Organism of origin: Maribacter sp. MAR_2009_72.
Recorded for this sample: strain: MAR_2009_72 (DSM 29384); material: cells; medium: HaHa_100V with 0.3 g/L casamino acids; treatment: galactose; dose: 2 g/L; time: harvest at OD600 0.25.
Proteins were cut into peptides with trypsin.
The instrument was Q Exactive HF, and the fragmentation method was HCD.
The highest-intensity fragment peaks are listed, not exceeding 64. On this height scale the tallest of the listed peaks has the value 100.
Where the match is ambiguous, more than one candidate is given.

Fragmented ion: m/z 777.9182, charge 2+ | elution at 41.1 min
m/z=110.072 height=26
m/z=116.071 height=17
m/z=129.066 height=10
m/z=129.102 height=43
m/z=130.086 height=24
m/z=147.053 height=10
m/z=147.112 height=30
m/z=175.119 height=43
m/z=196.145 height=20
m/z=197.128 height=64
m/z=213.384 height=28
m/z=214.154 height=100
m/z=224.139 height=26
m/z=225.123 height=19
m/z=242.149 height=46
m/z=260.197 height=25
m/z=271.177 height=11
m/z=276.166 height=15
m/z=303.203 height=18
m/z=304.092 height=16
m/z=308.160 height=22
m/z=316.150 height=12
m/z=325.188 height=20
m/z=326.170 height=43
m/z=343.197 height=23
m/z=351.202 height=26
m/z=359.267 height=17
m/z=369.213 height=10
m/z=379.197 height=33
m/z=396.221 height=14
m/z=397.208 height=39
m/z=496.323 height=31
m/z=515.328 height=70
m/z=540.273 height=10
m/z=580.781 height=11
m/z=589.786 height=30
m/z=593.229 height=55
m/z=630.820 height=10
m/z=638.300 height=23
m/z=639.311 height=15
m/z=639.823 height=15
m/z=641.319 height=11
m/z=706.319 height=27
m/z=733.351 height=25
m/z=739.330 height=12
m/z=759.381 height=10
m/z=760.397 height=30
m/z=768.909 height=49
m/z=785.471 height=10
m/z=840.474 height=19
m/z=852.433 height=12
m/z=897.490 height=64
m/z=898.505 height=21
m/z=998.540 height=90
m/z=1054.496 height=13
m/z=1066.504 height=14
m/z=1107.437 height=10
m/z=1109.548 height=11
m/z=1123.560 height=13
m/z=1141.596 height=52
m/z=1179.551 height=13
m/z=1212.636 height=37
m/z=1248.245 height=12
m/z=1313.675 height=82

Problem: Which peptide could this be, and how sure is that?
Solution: QLTAE[Methyl]TGTGWHVIK (highly likely, 90%)

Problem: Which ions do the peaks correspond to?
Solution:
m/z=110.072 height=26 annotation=H immonium
m/z=116.071 height=17 annotation=n/a
m/z=129.066 height=10 annotation=n/a
m/z=129.102 height=43 annotation=y1-H2O
m/z=130.086 height=24 annotation=y1-NH3
m/z=147.053 height=10 annotation=n/a
m/z=147.112 height=30 annotation=y1
m/z=175.119 height=43 annotation=n/a
m/z=196.145 height=20 annotation=n/a
m/z=197.128 height=64 annotation=n/a
m/z=213.384 height=28 annotation=n/a
m/z=214.154 height=100 annotation=a2
m/z=224.139 height=26 annotation=b2-H2O
m/z=225.123 height=19 annotation=b2-NH3
m/z=242.149 height=46 annotation=b2
m/z=260.197 height=25 annotation=y2
m/z=271.177 height=11 annotation=n/a
m/z=276.166 height=15 annotation=n/a
m/z=303.203 height=18 annotation=n/a
m/z=304.092 height=16 annotation=n/a
m/z=308.160 height=22 annotation=n/a
m/z=316.150 height=12 annotation=internal-TAE[Methyl]
m/z=325.188 height=20 annotation=b3-H2O
m/z=326.170 height=43 annotation=b3-NH3
m/z=343.197 height=23 annotation=b3
m/z=351.202 height=26 annotation=n/a
m/z=359.267 height=17 annotation=y3
m/z=369.213 height=10 annotation=n/a
m/z=379.197 height=33 annotation=n/a
m/z=396.221 height=14 annotation=b4-H2O
m/z=397.208 height=39 annotation=b4-NH3
m/z=496.323 height=31 annotation=y4
m/z=515.328 height=70 annotation=n/a
m/z=540.273 height=10 annotation=n/a
m/z=580.781 height=11 annotation=n/a
m/z=589.786 height=30 annotation=b11-H2O++
m/z=593.229 height=55 annotation=n/a
m/z=630.820 height=10 annotation=n/a
m/z=638.300 height=23 annotation=n/a
m/z=639.311 height=15 annotation=b12-H2O++
m/z=639.823 height=15 annotation=n/a
m/z=641.319 height=11 annotation=b6-NH3
m/z=706.319 height=27 annotation=n/a
m/z=733.351 height=25 annotation=n/a
m/z=739.330 height=12 annotation=n/a
m/z=759.381 height=10 annotation=n/a
m/z=760.397 height=30 annotation=n/a
m/z=768.909 height=49 annotation=p-H2O++
m/z=785.471 height=10 annotation=n/a
m/z=840.474 height=19 annotation=y7
m/z=852.433 height=12 annotation=n/a
m/z=897.490 height=64 annotation=y8
m/z=898.505 height=21 annotation=n/a
m/z=998.540 height=90 annotation=y9
m/z=1054.496 height=13 annotation=n/a
m/z=1066.504 height=14 annotation=n/a
m/z=1107.437 height=10 annotation=n/a
m/z=1109.548 height=11 annotation=n/a
m/z=1123.560 height=13 annotation=n/a
m/z=1141.596 height=52 annotation=y10
m/z=1179.551 height=13 annotation=b11-NH3
m/z=1212.636 height=37 annotation=y11
m/z=1248.245 height=12 annotation=n/a
m/z=1313.675 height=82 annotation=y12

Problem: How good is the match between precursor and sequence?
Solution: Error in ppm: +1.1 (calculated m/z 777.9174).

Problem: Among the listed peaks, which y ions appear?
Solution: y1, y2, y3, y4, y7, y8, y9, y10, y11 and y12.